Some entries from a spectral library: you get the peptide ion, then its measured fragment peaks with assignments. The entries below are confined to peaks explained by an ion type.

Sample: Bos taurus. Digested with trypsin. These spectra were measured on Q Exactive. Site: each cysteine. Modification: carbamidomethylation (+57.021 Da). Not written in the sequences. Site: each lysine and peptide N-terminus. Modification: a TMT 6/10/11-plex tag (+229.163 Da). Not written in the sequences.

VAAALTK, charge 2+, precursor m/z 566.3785
[
143.082 <1> int. AA
214.118 <3> int. AAA
230.170 <100> whole tag
301.244 <30> a(1)
329.239 <41> b(1)
372.281 <3> a(2)
376.276 <22> y(1)
400.276 <23> b(2)
443.320 <3> a(3)
471.313 <24> b(3)
477.323 <21> y(2)
542.350 <27> b(4)
557.372 <3> p-H2O++
590.406 <14> y(3)
627.442 <2> a(5)
655.434 <15> b(5)
661.445 <14> y(4)
732.481 <14> y(5)
756.478 <5> b(6)
803.519 <29> y(6)
]
How sure: near certain

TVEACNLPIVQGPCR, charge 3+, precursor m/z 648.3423
[
101.071 <6> immonium Q
102.055 <7> immonium E
112.087 <5> immonium R-NH3
133.043 <42> immonium C(cam)
158.092 <4> y(1)-NH3
175.119 <19> y(1)
230.170 <80> whole tag
283.140 <4> int. QGP
310.213 <7> int. PIV
331.218 <11> b(1)
402.293 <5> a(2)
415.176 <8> y(3)-NH3
430.287 <18> b(2)
432.202 <6> y(3)
438.272 <3> int. NLPI
463.746 <6> y(8)++
472.198 <11> y(4)-NH3
489.223 <23> y(4)
531.336 <3> a(3)
559.329 <50> b(3)
600.253 <7> y(5)-NH3
602.369 <4> a(4)
612.361 <3> b(4)-H2O
617.282 <15> y(5)
630.366 <35> b(4)
716.348 <29> y(6)
762.403 <10> a(5)
790.397 <27> b(5)
829.430 <12> y(7)
876.446 <12> a(6)
904.441 <53> b(6)
909.457 <6> y(8)-NH3
926.487 <100> y(8)
1017.523 <11> b(7)
]
How sure: near certain

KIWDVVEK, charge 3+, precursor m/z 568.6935
[
102.055 <23> immonium E
159.091 <29> immonium W
230.170 <100> whole tag
294.217 <11> b(1)++
350.761 <11> b(2)++
376.275 <60> y(1)
443.798 <6> b(3)++
501.312 <42> b(4)++
505.320 <20> y(2)
550.847 <9> b(5)++
586.378 <6> y(3)-H2O
600.387 <5> b(6)++
604.383 <10> y(3)
703.453 <9> y(4)
818.473 <6> y(5)
1001.615 <5> b(4)
]
How sure: near certain